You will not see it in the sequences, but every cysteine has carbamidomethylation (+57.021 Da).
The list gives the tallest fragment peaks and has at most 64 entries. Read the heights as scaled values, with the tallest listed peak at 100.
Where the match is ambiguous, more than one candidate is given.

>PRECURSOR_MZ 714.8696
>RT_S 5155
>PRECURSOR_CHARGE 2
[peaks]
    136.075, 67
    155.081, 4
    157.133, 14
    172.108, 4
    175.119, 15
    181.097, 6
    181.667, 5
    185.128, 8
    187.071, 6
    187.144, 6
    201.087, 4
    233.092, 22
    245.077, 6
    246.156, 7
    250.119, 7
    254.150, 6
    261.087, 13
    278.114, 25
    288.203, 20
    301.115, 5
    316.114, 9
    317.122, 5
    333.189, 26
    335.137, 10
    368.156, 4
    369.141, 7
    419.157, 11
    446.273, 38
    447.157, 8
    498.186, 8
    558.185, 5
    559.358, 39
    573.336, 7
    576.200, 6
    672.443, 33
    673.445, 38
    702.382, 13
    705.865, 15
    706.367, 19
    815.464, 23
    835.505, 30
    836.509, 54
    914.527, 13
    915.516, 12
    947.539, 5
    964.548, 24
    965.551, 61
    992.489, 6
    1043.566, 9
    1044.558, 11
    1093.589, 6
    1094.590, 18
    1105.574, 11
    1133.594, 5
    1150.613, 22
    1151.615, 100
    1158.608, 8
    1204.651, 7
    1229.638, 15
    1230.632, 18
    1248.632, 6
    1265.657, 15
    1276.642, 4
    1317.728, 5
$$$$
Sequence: QAADEVIEAVDLR (prob. 0.99)
Modified residues: none
Calculated monoisotopic mass: 1427.7256 Da
Precursor mass error: -0.7 ppm
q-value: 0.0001
From protein: Probable conserved ATP-binding protein ABC transporter (Rv1687c, O33189)
Organism: Mycobacterium tuberculosis
Neutral mass: 1427.725 Da
Order not shown by the fragments: Q1-A2, A9-D11
Fragment ions: y1 at 175.119, y2 at 288.203, y5 at 573.336, y6 at 702.382, y7 at 815.464, y8 at 914.527, y9 at 1043.566, y10 at 1158.608, y11 at 1229.638, b4-H2O at 368.156, b4-NH3 at 369.141, b5-NH3 at 498.186, a2 at 172.108, precursor-H2O 2+ at 705.865, precursor-NH3 2+ at 706.367, y11 M+1 at 1230.632
Looks chimeric with: YNGEEYLILSAR (2+, m/z 714.36): y2 at 246.156, b2 at 278.114, y3 at 333.189, b3 at 335.137, y4 at 446.273, y5 at 559.358, y6 at 672.443, y7 at 835.505, y8 at 964.548, y9 at 1093.589, y10 at 1150.613

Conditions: This sample is of Mycobacterium tuberculosis H37Rv origin. Protease: trypsin. Spectrometer: Orbitrap Eclipse.